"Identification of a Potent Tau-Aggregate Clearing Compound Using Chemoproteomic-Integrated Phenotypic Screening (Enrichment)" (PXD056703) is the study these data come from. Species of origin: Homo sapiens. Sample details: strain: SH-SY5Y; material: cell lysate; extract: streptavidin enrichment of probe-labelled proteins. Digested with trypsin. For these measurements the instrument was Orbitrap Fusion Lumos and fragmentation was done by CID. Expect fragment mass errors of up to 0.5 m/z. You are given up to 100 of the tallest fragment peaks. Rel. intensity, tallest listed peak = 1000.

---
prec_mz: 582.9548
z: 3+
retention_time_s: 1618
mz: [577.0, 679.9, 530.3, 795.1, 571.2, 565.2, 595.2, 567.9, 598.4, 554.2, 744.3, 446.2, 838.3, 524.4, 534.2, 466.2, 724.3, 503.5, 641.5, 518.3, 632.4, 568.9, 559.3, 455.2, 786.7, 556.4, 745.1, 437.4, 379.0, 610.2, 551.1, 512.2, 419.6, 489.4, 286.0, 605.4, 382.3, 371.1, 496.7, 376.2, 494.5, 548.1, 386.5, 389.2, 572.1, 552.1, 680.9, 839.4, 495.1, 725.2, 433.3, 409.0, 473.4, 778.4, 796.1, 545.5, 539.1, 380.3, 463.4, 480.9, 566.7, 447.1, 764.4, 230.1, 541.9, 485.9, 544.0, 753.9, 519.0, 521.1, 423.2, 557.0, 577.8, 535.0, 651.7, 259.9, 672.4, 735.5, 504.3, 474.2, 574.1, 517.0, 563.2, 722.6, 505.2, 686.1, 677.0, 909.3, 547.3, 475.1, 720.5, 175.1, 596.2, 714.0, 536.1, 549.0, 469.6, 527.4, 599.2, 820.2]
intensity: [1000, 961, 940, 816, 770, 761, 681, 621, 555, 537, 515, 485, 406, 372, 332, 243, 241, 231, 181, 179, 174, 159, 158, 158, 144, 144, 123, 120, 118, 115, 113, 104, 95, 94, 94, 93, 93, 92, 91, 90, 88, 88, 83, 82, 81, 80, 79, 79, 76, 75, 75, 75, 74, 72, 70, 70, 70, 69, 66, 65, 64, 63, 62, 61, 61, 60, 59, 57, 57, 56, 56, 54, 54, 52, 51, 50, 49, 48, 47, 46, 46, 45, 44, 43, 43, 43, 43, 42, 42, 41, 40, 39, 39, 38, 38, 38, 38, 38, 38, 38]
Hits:
  SATEYK[TMT6plex]NEEYQR, probability 99%
Modifications: a TMT 6/10/11-plex tag on K6
Calculated monoisotopic mass: 1745.8423 Da
Precursor error: +0.1 ppm
Backbone bonds with an ion: 10 of 11
Protein's organism: Homo sapiens
Stretches of unproven order: Y10-Q11
Annotation: y1 = 175.1, y2-NH3 = 286.0, b4-H2O = 371.1, b4 = 389.2, y6^2 = 419.6, b6^2 = 455.2, y3 = 466.2, y9^3 = 496.7, b7^2 = 512.2, y10^3 = 530.3, b5-H2O = 534.2, b5-H2O iso1 = 535.0, y11^3 = 554.2, b8-H2O^2 = 567.9, y4 = 595.2, y4 iso1 = 596.2, y7^2 = 598.4, b9-H2O^2 = 632.4, b9^2 = 641.5, y8^2 = 679.9, y5 = 724.3, y5 iso1 = 725.2, y9^2 = 744.3, b11^2 = 786.7, y10^2 = 795.1, y6 = 838.3, y6 iso1 = 839.4, b6 = 909.3